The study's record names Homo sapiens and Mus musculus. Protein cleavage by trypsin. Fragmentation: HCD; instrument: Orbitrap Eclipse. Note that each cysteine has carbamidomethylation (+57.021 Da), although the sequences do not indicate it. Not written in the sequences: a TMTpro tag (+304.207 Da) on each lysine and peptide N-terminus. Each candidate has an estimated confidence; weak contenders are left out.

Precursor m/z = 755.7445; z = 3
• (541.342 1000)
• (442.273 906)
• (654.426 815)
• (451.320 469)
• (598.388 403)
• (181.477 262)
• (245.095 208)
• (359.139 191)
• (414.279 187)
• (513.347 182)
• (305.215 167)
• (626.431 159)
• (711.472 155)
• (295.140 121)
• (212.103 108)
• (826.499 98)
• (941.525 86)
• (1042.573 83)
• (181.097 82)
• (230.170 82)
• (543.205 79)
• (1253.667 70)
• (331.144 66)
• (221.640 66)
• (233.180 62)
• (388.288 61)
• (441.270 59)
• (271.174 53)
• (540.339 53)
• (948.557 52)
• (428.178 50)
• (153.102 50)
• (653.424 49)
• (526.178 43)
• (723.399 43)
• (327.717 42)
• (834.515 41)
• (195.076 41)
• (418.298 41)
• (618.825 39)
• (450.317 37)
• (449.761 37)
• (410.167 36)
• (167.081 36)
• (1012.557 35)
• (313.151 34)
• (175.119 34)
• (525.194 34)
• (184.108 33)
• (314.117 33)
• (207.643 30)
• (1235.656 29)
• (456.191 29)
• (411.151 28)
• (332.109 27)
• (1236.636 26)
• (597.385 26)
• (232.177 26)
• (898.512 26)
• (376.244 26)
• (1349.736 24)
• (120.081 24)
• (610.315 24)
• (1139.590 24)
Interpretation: HVIPM[+15.9949]NPNTDDLFK [high]
PTMs: oxidation on M5; Chemical formula: C89[13C]14H163N21[15N]4O29S; Bond coverage: 12 of 13
Assignments: 451.320 y(1) +K; 598.388 y(2) +F; 711.472 y(3) +L; 826.499 y(4) +D; 941.525 y(5) +D; 1042.573 y(6) +T; 1253.667 y(8) +PN; 442.273 b(1) +H; 221.640 b(1)²⁺; 541.342 b(2) +V; 271.174 b(2)²⁺; 654.426 b(3) +I; 327.717 b(3)²⁺; 376.244 b(4)²⁺ +P; 898.512 b(5) +M[+15.9949]; 449.761 b(5)²⁺; 1012.557 b(6) +N; 1139.590 y(7)-NH3; 1235.656 y(8)-H2O; 1236.636 y(8)-NH3; 618.825 y(8)-NH3²⁺; 834.515 b(5)-CH4SO; 948.557 b(6)-CH4SO; 414.279 a(1); 513.347 a(2); 626.431 a(3); 184.108 internal NP-CO; 212.103 internal NP; 245.095 internal PM[+15.9949]; 295.140 internal PNT-H2O; 313.151 internal PNT; 332.109 internal TDD; 359.139 internal PM[+15.9949]N; 428.178 internal PNTD; 456.191 internal PM[+15.9949]NP; 543.205 internal PNTDD; 120.081 Imm-F; 305.215 tag ion